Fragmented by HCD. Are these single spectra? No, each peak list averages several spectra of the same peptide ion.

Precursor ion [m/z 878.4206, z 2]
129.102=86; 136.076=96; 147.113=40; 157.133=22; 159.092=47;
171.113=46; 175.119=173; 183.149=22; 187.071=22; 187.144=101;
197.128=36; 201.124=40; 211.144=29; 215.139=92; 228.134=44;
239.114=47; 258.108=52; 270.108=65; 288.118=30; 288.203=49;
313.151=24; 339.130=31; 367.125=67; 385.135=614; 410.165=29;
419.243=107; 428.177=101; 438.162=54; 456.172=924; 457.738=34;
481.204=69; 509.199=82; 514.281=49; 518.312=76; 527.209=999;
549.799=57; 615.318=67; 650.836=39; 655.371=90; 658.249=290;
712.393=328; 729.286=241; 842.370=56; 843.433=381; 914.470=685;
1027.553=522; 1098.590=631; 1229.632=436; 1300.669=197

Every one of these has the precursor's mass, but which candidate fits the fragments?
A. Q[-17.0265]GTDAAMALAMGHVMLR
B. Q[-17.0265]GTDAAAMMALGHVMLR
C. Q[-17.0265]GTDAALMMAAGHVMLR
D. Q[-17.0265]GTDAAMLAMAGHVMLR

A

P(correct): 0.99
Interpreted peaks:
m/z 527.209: b6
m/z 456.172: b5
m/z 914.470: y8
m/z 1098.590: y10
m/z 385.135: b4
m/z 1027.553: y9
m/z 1229.632: y11
m/z 843.433: y7
m/z 712.393: y6
m/z 658.249: b7
m/z 729.286: b8
m/z 1300.669: y12
m/z 175.119: y1
m/z 419.243: y3
m/z 428.177: a5
m/z 655.371: y5
m/z 509.199: b6-H2O
m/z 518.312: y4
m/z 615.318: y11++
m/z 367.125: b4-H2O
m/z 270.108: b3
m/z 549.799: y10++
m/z 842.370: b9
m/z 438.162: b5-H2O
m/z 258.108: int DAA
m/z 514.281: y9++
m/z 288.203: y2
m/z 650.836: y12++
m/z 457.738: y8++
m/z 288.118: int TDA
m/z 187.071: int DA